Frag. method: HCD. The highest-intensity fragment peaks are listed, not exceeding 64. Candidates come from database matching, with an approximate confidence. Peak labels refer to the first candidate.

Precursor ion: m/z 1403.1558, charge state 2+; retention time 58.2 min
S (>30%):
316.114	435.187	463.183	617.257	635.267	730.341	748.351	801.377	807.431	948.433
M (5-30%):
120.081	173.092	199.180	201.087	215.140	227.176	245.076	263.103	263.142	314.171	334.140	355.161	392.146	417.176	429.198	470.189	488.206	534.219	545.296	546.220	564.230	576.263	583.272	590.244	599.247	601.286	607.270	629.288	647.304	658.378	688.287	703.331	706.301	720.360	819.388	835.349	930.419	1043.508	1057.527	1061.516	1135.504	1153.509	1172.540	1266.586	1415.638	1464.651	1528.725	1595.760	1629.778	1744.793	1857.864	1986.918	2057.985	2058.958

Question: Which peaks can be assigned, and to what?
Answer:
* 120.081 = imm F
* 173.092 = b2
* 199.180 = internal-LI-CO
* 201.087 = internal-EA
* 215.140 = internal-TL
* 227.176 = internal-LI
* 245.076 = internal-DE
* 263.103 = internal-FD
* 263.142 = y2
* 314.171 = internal-EAI
* 316.114 = internal-DEA
* 334.140 = internal-AFD
* 392.146 = internal-FDE
* 417.176 = b4-H2O
* 429.198 = internal-DEAI
* 435.187 = b4
* 463.183 = internal-AFDE
* 546.220 = b5-H2O
* 564.230 = b5
* 607.270 = a6
* 617.257 = b6-H2O
* 635.267 = b6
* 720.360 = a7
* 730.341 = b7-H2O
* 748.351 = b7
* 801.377 = b8-H2O
* 807.431 = y7
* 819.388 = b8
* 930.419 = b9-H2O
* 948.433 = b9
* 1043.508 = b10-H2O
* 1057.527 = y9
* 1061.516 = b10
* 1172.540 = y10
* 1415.638 = y12
* 1528.725 = y13
* 1629.778 = y14
* 1744.793 = y15
* 1857.864 = y16
* 1986.918 = y17

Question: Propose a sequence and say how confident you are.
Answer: TAFDEAIAELDTLNEDSYKDSTLIM
Estimated probability: 99%